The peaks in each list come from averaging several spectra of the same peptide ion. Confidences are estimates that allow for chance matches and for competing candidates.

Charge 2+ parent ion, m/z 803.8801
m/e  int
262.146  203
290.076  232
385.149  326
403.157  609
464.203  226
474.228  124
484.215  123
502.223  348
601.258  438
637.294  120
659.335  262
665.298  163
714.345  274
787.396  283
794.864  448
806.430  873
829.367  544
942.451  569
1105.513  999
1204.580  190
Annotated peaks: y(2) +SR 262.146 | y(4) +SD 464.203 | y(5) +H 601.258 | y(6) +L 714.345 | y(7) +D 829.367 | y(8) +L 942.451 | y(9) +Y 1105.513 | y(10) +V 1204.580 | y(11)(2+) +L 659.335 | b(2) +EC(+57.02) 290.076 | b(3) +L 403.157 | b(4) +V 502.223 | b(5) +Y 665.298 | b(3)-H2O 385.149 | b(4)-H2O 484.215 | a(4) 474.228 | a(5) 637.294 | precursor-H2O(2+) 794.864
Plausible peptides:
  EC(+57.02)LVYLDLHSDSR - 99%
Mods: carbamidomethylation on C2
Theoretical neutral mass: 1605.7457 Da
Backbone bonds with an ion: 9 of 12
Residues whose order the peaks leave open: E1-C2, S10-D11, S12-R13

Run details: Source species: Zea mays. The experiment used CID for fragmentation.